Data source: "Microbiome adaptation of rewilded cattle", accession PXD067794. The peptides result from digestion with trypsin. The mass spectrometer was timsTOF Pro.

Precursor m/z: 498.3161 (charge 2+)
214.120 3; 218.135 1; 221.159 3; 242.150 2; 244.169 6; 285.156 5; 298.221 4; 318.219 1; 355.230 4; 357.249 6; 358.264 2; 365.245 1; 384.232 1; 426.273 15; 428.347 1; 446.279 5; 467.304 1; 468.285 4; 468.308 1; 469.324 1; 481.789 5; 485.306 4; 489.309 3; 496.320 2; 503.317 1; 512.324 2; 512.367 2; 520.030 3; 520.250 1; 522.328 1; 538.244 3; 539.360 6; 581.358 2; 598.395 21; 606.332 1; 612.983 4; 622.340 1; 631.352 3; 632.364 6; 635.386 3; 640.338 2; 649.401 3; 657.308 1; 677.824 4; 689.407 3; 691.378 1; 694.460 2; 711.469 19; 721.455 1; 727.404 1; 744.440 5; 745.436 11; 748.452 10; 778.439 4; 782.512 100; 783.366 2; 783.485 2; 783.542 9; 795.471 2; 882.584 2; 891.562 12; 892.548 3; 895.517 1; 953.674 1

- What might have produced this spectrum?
  NVAILQLPK
Probability correct: 0.99
Close rivals: nothing close

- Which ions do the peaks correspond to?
  y2+ 244.169 | y3+ 357.249 | y4+ 485.306 | y5+ 598.395 | y6+ 711.469 | y7+ 782.512 | b2+ 214.120 | b3+ 285.156 | y4-NH3+ 468.285 | y5-NH3+ 581.358 | y6-NH3+ 694.460 | p-H2O++ 489.309 | int(LQ) 242.150 | int(AILQ) 426.273

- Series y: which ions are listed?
  y2, y3, y4, y5, y6 and y7.

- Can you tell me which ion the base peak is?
  The peak at m/z 782.512 is the ion y7+, which here means the last 7 residues (AILQLPK), charge 1+.

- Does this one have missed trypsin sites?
  Count: 0.